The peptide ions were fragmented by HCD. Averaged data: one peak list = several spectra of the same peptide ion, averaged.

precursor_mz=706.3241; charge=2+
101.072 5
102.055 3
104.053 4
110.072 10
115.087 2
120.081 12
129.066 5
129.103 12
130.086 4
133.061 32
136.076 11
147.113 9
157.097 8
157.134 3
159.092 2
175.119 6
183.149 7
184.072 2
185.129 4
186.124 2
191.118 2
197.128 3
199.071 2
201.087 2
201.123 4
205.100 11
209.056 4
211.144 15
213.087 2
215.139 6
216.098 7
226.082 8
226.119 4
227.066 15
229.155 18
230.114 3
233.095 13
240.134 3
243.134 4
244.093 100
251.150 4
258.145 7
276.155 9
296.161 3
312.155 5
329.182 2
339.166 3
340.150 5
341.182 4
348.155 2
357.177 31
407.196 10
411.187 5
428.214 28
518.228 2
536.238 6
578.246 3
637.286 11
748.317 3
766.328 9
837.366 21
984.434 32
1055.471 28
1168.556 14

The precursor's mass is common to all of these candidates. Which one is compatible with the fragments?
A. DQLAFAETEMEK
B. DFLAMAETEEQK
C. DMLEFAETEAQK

It is A, DQLAFAETEMEK. Matched ions (b and y): 13 for A, 2 for B and 1 for C.

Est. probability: 99%
Annotation:
| m/z | ion |
|---|---|
| 101.072 | imm(Q) |
| 102.055 | imm(E) |
| 104.053 | imm(M) |
| 120.081 | imm(F) |
| 129.103 | y1-H2O |
| 130.086 | y1-NH3 |
| 147.113 | y1 |
| 157.134 | internal-LA-CO |
| 185.129 | internal-LA |
| 201.087 | internal-AE |
| 216.098 | a2 |
| 226.082 | b2-H2O |
| 227.066 | b2-NH3 |
| 244.093 | b2 |
| 258.145 | y2-H2O |
| 276.155 | y2 |
| 329.182 | a3 |
| 339.166 | b3-H2O |
| 340.150 | b3-NH3 |
| 348.155 | internal-FAE |
| 357.177 | b3 |
| 407.196 | y3 |
| 411.187 | b4-NH3 |
| 428.214 | b4 |
| 518.228 | y4-H2O |
| 536.238 | y4 |
| 637.286 | y5 |
| 748.317 | y6-H2O |
| 766.328 | y6 |
| 837.366 | y7 |
| 984.434 | y8 |
| 1055.471 | y9 |
| 1168.556 | y10 |